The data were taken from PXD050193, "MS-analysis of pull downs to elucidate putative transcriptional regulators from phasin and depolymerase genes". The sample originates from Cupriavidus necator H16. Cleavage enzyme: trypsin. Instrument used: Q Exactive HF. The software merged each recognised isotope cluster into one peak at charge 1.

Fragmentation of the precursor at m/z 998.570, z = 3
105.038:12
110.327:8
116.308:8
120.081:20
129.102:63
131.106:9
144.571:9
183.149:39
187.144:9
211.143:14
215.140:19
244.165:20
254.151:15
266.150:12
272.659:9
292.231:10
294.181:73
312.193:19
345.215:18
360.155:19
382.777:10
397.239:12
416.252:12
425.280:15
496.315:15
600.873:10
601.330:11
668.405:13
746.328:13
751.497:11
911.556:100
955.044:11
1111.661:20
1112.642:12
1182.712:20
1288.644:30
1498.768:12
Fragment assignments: 244.165 -> y(2) +PK, 345.215 -> y(3) +T, 416.252 -> y(4) +A, 911.556 -> y(9), 1111.661 -> y(11) +TV, 1182.712 -> y(12) +A, 601.330 -> b(5), 1288.644 -> b(11), 1498.768 -> b(13) +PI, 129.102 -> y(1)-H2O, 294.181 -> internal-TPI-H2O, 312.193 -> internal-TPI, 360.155 -> internal-PFD, 120.081 -> F immonium
Interpretation: KLPFDPVQDFTPITLVATVPSVLVATPK
Match confidence: good
Other contenders: none close
PTMs: none | Elemental formula: C142H229N31O39 | Bond coverage: 9 of 27 | Protein match: Probable extra-cytoplasmic solute receptor (H16_B0053, Q0K565) | Location: 130-157 | Observed mass: 2992.688 Da